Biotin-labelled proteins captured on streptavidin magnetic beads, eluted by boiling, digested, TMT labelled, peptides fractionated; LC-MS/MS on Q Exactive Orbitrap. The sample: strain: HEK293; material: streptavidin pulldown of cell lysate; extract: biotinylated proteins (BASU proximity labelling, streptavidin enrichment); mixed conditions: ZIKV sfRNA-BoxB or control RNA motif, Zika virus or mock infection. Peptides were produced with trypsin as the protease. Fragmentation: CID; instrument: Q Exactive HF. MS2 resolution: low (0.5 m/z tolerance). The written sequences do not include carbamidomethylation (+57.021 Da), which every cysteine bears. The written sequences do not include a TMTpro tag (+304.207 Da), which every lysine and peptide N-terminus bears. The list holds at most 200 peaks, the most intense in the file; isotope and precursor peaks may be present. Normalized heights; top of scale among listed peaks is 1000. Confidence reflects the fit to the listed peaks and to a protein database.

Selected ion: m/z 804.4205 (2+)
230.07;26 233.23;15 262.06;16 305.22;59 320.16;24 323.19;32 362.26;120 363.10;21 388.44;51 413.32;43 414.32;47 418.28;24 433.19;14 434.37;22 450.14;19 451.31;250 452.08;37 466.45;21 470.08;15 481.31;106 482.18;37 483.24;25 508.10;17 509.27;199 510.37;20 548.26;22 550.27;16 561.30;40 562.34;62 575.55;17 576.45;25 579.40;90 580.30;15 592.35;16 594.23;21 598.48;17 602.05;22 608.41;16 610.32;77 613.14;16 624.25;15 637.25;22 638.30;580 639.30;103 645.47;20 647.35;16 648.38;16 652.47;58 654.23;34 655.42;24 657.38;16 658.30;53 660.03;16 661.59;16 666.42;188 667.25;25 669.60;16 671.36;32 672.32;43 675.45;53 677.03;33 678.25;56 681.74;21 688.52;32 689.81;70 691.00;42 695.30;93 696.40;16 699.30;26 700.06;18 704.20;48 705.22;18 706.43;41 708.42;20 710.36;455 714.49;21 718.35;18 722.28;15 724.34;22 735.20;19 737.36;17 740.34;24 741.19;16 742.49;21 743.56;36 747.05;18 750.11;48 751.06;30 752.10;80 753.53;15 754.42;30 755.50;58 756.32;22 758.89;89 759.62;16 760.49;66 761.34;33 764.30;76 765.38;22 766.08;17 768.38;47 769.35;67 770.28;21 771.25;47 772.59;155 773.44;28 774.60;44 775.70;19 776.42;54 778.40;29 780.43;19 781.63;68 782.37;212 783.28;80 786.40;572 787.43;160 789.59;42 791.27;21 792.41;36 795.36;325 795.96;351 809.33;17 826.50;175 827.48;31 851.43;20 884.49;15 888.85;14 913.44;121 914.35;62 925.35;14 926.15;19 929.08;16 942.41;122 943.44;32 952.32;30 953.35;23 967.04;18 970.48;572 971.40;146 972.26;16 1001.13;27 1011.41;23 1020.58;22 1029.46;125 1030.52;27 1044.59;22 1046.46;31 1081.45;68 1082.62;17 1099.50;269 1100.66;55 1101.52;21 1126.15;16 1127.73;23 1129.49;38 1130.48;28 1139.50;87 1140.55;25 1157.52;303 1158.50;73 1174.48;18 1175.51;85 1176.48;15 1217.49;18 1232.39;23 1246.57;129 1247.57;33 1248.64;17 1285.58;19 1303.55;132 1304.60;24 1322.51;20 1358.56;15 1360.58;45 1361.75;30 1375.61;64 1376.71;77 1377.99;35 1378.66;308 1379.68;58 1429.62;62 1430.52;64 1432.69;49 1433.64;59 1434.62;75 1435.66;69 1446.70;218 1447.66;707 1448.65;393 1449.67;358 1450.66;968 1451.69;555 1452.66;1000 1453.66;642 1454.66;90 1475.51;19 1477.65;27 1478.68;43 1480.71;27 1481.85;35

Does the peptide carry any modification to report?
No reportable modification.

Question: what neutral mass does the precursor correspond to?
1606.826 Da, calculated as (m/z − 1.00728) × 2.

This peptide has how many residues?
Residues: 9.

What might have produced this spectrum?
GFEGSCSQK
How sure: secure
Other candidates: none

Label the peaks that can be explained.
y1 at 451.31 | y2 at 579.40 | y3 at 666.42 | y4 at 826.50 | y5 at 913.44 | y6 at 970.48 | y7 at 1099.50 | y8 at 1246.57 | b1 at 362.26 | b2 at 509.27 | b3 at 638.30 | b4 at 695.30 | b5 at 782.37 | b6 at 942.41 | b7 at 1029.46 | b8 at 1157.52 | y2-NH3 at 562.34 | b5-H2O at 764.30 | b7-H2O at 1011.41 | b8-H2O at 1139.50 | a2 at 481.31 | a3 at 610.32 | parent-H2O 2+ at 795.36 | b1 13C at 363.10 | b2 13C at 510.37 | y2 13C at 580.30 | b3 13C at 639.30 | y3 13C at 667.25 | b4 13C at 696.40 | b5-H2O 13C at 765.38 | b5 13C at 783.28 | y4 13C at 827.48 | y5 13C at 914.35 | b6 13C at 943.44 | y6 13C at 971.40 | b7 13C at 1030.52 | y7 13C at 1100.66 | b8 13C at 1158.50 | y8 13C at 1247.57

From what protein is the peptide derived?
17S U2 SnRNP complex component HTATSF1 (HTATSF1, O43719), residues 475 to 483.

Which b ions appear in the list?
b1, b2, b3, b4, b5, b6, b7 and b8.